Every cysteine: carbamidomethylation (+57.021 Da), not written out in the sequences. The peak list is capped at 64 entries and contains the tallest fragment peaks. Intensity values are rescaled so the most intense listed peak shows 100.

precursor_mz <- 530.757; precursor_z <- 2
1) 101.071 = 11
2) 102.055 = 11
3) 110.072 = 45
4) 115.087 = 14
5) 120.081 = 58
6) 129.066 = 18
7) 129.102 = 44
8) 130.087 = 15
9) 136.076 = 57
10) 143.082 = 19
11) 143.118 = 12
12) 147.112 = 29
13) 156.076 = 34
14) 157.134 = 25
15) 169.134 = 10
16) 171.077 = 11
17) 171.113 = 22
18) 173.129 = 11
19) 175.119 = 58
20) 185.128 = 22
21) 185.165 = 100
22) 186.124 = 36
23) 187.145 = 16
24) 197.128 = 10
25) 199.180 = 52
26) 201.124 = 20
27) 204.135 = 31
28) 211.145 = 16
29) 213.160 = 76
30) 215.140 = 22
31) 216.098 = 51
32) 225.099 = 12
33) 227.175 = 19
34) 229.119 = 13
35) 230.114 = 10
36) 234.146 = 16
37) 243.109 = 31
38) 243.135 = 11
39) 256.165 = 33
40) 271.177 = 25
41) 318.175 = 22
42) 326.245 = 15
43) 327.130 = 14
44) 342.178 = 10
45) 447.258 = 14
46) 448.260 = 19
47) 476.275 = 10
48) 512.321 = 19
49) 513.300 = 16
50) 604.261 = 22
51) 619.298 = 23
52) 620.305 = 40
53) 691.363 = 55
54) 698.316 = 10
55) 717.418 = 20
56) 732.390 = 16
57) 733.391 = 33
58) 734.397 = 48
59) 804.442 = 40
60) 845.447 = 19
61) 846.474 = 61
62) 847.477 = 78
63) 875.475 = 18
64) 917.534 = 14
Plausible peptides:
#1 TNAGLFDVSH, 70%
Peak assignments: 156.076 = y_1, 243.109 = y_2, 342.178 = y_3, 604.261 = y_5, 216.098 = b_2, 225.099 = y_2-H2O, 327.130 = b_4-NH3, 110.072 = immonium H, 120.081 = immonium F

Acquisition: Enzyme: trypsin. The experiment used HCD for fragmentation.